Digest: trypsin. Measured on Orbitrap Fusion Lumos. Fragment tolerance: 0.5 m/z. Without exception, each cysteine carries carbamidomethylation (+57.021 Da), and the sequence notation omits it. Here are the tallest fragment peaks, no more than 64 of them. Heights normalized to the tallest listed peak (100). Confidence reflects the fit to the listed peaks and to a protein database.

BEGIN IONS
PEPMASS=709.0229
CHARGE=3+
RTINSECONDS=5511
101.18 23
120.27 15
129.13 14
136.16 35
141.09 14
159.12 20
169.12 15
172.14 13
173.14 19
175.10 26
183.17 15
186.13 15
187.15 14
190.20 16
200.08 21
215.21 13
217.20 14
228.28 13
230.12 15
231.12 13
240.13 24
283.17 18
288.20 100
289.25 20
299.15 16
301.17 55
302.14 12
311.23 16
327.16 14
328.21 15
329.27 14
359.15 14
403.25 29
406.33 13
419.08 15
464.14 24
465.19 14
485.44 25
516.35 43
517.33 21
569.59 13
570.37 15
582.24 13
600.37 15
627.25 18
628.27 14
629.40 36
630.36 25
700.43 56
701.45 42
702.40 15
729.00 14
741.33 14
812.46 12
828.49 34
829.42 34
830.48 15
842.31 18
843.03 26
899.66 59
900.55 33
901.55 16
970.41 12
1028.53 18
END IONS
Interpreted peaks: imm. Y at 136.16; b2 at 173.14; y1 at 175.10; y2 at 288.20; b3 at 301.17; y3 at 403.25; b4 at 464.14; y4 at 516.35; b5 at 627.25; y5 at 629.40; y6 at 700.43; y7 at 828.49; y8 at 899.66; y8 isotope at 900.55; b8 at 970.41
Rank 1: DGQYYLTEQQAQAILDLR 99%
Modifications: none; Intensity explained: 41%; Backbone bonds with an ion: 13 of 17; Neutral mass: 2124.047 Da